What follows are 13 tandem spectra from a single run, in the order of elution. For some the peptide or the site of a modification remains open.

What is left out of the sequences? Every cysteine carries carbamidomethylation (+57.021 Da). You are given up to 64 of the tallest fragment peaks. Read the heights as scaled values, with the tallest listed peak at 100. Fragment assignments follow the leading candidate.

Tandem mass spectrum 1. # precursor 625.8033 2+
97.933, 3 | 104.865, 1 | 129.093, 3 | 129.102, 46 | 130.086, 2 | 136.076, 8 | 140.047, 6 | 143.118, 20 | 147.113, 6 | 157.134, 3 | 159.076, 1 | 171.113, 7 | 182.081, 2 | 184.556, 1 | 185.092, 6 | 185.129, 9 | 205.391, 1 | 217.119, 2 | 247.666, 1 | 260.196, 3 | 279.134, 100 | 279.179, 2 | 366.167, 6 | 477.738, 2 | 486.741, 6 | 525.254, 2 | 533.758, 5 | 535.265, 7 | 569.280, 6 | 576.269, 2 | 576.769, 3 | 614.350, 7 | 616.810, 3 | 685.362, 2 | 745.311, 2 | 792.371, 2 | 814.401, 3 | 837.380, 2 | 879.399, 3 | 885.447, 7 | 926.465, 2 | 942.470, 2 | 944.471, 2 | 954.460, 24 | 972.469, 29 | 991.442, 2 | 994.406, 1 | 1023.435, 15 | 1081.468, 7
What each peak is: none made
ID: unassigned

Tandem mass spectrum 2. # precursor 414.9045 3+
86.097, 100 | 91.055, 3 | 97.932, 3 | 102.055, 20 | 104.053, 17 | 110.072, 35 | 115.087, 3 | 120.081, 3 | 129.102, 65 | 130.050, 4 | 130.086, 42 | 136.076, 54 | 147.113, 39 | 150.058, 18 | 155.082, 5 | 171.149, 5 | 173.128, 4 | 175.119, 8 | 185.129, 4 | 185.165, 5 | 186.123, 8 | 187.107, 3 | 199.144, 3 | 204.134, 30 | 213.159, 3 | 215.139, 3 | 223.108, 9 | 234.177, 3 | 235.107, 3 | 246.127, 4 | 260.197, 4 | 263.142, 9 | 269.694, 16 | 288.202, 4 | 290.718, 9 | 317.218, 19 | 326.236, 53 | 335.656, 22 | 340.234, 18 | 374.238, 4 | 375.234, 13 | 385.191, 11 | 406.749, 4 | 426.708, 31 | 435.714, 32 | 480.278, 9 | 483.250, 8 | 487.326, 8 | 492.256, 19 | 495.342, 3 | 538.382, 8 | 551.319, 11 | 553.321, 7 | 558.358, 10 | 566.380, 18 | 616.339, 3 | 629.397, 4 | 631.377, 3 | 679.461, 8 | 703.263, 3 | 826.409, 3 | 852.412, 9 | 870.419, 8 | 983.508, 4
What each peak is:
147.113	y1 +K
260.197	y2 +L
553.321	y9^2
335.656	b5^2
385.191	b6^2 +V
870.419	b7 +T
435.714	b7^2
983.508	b8 +L
492.256	b8^2
129.102	y1-18
130.086	y1-17
852.412	b7-18
426.708	b7-18^2
483.250	b8-18^2
215.139	internal TL
86.097	immonium L/I
110.072	immonium H
120.081	immonium F
ID: HFRNDVTLLK - 80% / anything else - 20%

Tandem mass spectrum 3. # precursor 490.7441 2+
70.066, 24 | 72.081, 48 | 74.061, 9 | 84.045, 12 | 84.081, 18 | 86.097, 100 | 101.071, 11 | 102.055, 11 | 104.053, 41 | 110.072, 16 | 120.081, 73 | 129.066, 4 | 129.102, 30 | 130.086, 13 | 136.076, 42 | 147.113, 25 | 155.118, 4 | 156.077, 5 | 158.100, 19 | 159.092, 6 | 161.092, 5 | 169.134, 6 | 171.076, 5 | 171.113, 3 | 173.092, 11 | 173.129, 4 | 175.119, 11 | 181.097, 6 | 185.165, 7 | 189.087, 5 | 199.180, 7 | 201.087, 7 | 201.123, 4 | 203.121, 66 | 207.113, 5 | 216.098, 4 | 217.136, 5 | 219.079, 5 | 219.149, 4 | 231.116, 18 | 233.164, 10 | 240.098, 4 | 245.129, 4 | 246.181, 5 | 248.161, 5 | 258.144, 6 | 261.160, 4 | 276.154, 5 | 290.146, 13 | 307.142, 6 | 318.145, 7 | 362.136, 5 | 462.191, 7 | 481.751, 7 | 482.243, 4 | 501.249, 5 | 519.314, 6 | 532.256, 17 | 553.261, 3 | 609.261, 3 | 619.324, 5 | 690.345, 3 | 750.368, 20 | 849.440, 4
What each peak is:
147.113	y1 +K
276.154	y2 +E
619.324	y5 +ETI
750.368	y6 +M
849.440	y7 +V
231.116	b2 +MV
129.102	y1-18
130.086	y1-17
258.144	y2-18
203.121	a2
362.136	internal MET
72.081	immonium V
74.061	immonium T
84.045	immonium E-18
84.081	immonium K-17
86.097	immonium L/I
102.055	immonium E
104.053	immonium M
ID: MVMETIEK - 80% / anything else - 20%

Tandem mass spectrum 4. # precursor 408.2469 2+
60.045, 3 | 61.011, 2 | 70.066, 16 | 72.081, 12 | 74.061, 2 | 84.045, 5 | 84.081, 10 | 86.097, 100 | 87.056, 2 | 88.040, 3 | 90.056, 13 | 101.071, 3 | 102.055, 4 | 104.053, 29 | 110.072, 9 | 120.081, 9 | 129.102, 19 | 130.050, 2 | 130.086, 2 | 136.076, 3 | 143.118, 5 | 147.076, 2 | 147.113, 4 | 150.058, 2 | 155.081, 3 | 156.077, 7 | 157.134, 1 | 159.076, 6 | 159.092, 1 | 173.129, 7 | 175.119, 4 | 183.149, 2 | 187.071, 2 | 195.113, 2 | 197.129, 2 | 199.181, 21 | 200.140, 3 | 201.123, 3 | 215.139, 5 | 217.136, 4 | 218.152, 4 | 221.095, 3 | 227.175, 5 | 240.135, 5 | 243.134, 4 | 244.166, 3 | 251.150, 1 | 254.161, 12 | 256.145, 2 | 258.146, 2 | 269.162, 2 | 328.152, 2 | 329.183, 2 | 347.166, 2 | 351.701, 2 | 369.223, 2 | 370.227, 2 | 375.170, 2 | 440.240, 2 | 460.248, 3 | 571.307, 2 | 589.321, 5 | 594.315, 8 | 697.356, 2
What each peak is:
90.056	y1 +A
218.152	y2 +K
589.321	y5 +EIE
351.701	y6^2 +L
227.175	b2 +LL
200.140	y2-18
201.123	y2-17
329.183	y3-18
571.307	y5-18
199.181	a2
84.045	immonium E-18
84.081	immonium K-17
86.097	immonium L/I
102.055	immonium E
ID: LLEIEKA - 45% / anything else - 55%

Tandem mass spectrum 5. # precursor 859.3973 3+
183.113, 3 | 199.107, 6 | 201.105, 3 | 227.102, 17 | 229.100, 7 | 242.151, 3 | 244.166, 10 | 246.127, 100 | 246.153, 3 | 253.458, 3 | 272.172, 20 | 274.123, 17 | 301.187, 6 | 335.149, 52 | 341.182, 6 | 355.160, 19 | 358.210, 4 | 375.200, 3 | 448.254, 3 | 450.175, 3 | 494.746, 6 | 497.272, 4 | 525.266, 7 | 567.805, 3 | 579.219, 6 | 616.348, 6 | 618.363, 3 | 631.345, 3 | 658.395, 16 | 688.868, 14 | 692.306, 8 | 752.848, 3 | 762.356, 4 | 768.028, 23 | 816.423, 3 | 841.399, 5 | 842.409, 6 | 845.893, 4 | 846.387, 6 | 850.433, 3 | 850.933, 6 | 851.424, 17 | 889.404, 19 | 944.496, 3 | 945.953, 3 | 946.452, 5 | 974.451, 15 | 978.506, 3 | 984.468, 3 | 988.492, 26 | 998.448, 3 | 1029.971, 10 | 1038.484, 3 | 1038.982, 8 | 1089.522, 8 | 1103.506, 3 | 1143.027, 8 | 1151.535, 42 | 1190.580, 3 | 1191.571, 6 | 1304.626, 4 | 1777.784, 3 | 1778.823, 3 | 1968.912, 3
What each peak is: none made
ID: no peptide assigned

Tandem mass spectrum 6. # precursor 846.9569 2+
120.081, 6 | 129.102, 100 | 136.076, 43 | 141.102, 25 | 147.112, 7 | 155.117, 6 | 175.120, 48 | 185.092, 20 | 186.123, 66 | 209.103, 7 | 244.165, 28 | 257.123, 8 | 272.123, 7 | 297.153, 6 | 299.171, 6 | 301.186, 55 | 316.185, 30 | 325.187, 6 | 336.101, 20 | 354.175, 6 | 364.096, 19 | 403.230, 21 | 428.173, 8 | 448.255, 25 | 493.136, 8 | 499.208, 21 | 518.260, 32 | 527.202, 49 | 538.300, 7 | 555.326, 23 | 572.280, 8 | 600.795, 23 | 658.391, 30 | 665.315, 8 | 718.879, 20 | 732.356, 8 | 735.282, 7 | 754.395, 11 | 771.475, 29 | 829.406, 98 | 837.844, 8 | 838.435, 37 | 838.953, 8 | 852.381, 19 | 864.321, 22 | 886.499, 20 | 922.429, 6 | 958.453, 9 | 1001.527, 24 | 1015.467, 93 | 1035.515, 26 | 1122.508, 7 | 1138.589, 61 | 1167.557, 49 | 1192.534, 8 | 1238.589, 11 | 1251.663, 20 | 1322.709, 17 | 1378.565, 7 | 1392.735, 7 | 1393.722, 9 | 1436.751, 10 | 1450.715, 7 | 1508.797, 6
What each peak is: none made
ID: none found

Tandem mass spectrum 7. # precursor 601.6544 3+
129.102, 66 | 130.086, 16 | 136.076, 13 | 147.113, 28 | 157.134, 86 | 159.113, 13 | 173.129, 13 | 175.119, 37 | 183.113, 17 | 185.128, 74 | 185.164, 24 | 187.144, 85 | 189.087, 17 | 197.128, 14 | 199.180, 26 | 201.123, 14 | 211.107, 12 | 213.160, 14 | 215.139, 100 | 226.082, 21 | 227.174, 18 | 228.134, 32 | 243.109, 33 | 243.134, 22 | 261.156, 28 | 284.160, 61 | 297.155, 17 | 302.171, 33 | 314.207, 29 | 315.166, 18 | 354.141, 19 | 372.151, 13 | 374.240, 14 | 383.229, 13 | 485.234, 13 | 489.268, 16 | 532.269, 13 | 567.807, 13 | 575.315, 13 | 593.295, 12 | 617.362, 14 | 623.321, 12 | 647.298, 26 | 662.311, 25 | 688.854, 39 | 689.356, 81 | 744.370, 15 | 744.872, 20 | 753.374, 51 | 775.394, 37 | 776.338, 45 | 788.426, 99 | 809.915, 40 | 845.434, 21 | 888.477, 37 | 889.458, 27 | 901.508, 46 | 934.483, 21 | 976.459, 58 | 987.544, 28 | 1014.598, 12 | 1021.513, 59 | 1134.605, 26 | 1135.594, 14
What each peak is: none made
ID: unidentified

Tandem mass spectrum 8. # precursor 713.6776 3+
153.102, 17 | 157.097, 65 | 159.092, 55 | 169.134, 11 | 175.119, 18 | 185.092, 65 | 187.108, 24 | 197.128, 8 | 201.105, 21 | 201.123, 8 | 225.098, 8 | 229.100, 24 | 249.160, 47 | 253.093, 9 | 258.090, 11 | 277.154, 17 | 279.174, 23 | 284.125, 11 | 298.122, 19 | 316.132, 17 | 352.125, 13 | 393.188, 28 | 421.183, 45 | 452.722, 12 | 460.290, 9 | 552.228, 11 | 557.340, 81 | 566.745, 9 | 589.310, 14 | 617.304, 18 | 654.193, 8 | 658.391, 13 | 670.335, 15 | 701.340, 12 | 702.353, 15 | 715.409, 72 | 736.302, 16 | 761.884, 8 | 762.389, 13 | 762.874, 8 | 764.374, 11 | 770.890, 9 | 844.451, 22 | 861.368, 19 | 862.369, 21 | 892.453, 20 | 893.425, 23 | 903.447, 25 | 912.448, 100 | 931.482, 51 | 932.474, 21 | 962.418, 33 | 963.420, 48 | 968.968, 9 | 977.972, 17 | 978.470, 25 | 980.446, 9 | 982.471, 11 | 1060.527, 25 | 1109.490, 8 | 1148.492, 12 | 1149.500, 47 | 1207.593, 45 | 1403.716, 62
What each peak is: none made
ID: unidentified

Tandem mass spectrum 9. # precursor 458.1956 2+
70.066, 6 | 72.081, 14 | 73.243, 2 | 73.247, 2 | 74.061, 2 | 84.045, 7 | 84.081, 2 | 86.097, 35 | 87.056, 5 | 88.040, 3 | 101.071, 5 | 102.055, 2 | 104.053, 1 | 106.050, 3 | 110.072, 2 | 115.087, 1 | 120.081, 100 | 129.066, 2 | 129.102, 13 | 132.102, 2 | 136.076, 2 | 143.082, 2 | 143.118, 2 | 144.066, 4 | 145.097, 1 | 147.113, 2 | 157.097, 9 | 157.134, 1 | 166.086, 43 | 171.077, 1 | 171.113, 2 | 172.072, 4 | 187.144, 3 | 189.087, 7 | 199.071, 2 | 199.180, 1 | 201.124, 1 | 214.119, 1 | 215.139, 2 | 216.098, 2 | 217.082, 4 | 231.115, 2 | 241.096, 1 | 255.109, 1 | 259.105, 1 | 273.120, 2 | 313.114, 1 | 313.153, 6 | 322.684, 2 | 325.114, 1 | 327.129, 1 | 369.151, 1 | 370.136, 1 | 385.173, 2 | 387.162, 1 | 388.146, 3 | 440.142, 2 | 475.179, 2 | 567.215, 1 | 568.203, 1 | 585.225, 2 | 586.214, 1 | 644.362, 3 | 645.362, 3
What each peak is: none made
ID: unidentified

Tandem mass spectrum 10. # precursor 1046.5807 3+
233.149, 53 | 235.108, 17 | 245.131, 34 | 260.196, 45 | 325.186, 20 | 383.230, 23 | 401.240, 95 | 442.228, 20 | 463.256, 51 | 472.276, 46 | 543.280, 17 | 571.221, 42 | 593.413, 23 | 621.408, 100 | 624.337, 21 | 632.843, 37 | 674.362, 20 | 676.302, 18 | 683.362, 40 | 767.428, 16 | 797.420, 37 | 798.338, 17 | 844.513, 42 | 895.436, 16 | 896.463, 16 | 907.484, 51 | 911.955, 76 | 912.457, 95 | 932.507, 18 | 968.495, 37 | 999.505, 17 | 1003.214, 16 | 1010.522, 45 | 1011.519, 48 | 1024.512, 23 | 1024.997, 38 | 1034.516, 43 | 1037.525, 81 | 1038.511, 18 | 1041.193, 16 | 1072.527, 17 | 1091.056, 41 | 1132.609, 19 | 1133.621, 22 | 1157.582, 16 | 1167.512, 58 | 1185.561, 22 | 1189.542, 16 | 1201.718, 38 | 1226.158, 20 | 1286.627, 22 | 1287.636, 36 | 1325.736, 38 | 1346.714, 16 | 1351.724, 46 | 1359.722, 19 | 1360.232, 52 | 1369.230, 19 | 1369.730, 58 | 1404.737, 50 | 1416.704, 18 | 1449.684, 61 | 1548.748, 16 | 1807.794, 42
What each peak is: none made
ID: unknown

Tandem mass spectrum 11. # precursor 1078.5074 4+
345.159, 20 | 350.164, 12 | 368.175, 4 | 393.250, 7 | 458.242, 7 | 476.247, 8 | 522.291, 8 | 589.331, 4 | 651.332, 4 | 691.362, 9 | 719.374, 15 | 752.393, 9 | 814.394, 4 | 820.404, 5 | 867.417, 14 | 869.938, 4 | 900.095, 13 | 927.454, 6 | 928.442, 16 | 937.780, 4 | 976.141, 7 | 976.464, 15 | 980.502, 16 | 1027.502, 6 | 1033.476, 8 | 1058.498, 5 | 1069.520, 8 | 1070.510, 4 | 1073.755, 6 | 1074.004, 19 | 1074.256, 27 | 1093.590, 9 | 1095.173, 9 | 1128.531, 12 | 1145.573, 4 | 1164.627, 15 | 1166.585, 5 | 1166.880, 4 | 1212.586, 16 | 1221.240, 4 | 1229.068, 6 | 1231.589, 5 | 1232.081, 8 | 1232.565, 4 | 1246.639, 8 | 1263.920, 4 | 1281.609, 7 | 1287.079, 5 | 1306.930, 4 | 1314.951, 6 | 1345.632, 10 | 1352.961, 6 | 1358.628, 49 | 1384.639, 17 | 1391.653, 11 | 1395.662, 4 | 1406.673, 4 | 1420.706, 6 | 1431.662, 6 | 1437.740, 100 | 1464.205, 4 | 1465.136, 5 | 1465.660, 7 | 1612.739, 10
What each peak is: none made
ID: no reliable match

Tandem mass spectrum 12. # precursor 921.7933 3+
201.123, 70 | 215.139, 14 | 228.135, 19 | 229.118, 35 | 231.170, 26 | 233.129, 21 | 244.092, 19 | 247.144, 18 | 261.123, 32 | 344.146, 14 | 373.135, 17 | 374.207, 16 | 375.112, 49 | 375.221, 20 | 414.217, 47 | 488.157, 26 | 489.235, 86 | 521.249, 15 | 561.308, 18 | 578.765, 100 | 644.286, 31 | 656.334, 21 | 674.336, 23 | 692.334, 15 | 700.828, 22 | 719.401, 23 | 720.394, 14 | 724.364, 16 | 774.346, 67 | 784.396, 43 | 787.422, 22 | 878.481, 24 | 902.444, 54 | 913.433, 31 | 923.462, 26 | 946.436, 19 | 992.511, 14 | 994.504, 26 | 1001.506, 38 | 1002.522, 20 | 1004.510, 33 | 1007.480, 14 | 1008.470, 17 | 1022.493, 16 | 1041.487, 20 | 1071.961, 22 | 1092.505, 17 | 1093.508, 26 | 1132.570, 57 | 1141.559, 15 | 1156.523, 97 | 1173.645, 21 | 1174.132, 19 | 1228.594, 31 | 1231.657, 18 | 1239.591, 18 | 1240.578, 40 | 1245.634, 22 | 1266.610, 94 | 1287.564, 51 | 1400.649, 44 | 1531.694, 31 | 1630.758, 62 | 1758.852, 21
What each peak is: none made
ID: unidentified

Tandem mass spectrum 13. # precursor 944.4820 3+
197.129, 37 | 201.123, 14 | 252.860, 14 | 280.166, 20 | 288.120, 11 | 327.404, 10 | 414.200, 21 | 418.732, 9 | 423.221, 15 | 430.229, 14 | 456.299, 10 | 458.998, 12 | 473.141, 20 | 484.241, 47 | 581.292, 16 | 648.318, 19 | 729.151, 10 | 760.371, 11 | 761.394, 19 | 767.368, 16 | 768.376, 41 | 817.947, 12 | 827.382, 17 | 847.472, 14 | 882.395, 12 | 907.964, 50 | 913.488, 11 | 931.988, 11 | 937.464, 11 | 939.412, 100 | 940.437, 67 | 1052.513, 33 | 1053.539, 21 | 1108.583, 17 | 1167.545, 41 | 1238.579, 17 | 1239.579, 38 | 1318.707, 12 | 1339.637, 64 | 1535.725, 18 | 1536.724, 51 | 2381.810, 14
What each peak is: none made
ID: not identified

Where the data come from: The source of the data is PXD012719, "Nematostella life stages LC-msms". organism=Nematostella vectensis. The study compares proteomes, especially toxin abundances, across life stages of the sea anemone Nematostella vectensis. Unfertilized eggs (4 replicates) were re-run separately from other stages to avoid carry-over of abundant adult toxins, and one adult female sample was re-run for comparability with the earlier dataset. The proteins underwent trypsin digestion. The spectra come from Q Exactive, and fragmentation was by HCD.